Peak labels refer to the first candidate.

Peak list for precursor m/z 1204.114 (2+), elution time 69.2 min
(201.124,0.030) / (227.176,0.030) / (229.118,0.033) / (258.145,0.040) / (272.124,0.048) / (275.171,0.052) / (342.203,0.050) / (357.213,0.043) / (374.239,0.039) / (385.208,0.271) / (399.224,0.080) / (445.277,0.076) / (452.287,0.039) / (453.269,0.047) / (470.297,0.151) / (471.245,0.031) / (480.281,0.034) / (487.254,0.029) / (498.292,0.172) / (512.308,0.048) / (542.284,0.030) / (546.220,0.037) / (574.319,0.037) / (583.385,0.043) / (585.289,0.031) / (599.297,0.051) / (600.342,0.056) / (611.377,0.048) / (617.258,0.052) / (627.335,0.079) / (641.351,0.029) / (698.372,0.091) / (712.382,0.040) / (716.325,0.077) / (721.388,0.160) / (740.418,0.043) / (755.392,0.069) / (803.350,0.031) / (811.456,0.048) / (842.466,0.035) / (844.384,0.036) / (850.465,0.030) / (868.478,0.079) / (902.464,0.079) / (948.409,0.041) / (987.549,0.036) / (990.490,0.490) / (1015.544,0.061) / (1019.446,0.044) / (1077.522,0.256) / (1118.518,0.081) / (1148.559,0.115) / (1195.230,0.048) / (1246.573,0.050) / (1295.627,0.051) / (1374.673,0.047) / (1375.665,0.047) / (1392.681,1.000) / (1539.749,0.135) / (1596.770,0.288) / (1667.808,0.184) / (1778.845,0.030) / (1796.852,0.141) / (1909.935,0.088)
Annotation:
- 1392.68: y13
- 990.49: y9
- 1596.77: y15
- 385.21: b4
- 1077.52: y10
- 1667.81: y16
- 498.29: b5
- 721.39: y6
- 470.30: a5
- 1796.85: y17
- 1539.75: y14
- 1148.56: y11
- 1909.94: y18
- 868.48: b9
- 445.28: y4
- 1015.54: b10
- 617.26: internal PGDFEA
- 275.17: y2
- 1295.63: y12
- 342.20: internal DII
- 272.12: internal GVD
- 611.38: b6
- 811.46: b8
- 1375.67: y13-NH3
- 1374.67: y13-H2O
- 740.42: b7
- 357.21: y3-NH3
- 583.39: a6
- 258.15: y2-NH3
- 374.24: y3
- 574.32: y5
- 546.22: internal PGDFE
- 987.55: a10
- 480.28: b5-H2O
- 229.12: internal DI
- 471.25: internal DIIE
- 201.12: internal DI-CO
- 227.18: internal II
- 1778.85: y17-H2O
- 850.47: b9-H2O
Peptide matches:
1. LGVDIIEAGFPFASPGDFEAVQK 0.99
Modifications: none
Molecular formula: C112H167N25O34
Monoisotopic mass: 2406.2107 Da
Bond coverage: 16 of 22
Taxon: Synechocystis sp.
Order taken from the database: L1-D4, P15-D17, Q22-K23

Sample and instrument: The biological source of the sample is Synechocystis sp. PCC 6803 substr. GT-I. The sample: strain: PCC 6803 substrain GT-I; material: cells; medium: BG-11; setting: turbidostat photobioreactor, artificial day-night light regime, 7% CO2. The protease used was trypsin. Acquisition details: instrument Q Exactive HF, fragmentation HCD.